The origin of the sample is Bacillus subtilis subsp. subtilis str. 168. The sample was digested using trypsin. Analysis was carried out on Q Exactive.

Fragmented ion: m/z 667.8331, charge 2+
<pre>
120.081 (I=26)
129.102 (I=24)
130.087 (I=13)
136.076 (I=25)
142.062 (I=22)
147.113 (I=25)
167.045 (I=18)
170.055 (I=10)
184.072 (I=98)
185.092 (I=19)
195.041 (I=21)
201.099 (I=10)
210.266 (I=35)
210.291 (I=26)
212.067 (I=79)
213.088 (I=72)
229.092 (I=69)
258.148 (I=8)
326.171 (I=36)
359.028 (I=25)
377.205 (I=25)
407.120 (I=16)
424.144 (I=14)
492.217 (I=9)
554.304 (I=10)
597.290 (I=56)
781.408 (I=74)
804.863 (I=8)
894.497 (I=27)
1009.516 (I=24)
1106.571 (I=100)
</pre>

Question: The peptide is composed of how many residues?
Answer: The peptide has 12 residues.

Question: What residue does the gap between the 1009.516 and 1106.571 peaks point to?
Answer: The gap equals 97.055 and corresponds to proline (P), which has a residue mass of 97.053.

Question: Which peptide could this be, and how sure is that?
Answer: NNPDILAGYTEK
P(correct): 99%
Could also be: nothing close

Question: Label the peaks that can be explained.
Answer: 129.102 (y1-H2O), 130.087 (y1-NH3), 136.076 (imm. Y), 147.113 (y1), 185.092 (internal-PD-CO), 201.099 (a2), 212.067 (b2-NH3), 213.088 (internal-PD), 229.092 (b2), 258.148 (y2-H2O), 326.171 (internal-PDI), 377.205 (y3), 424.144 (b4-NH3), 597.290 (y5), 781.408 (y7), 894.497 (y8), 1009.516 (y9), 1106.571 (y10)

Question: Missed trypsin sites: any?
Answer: None.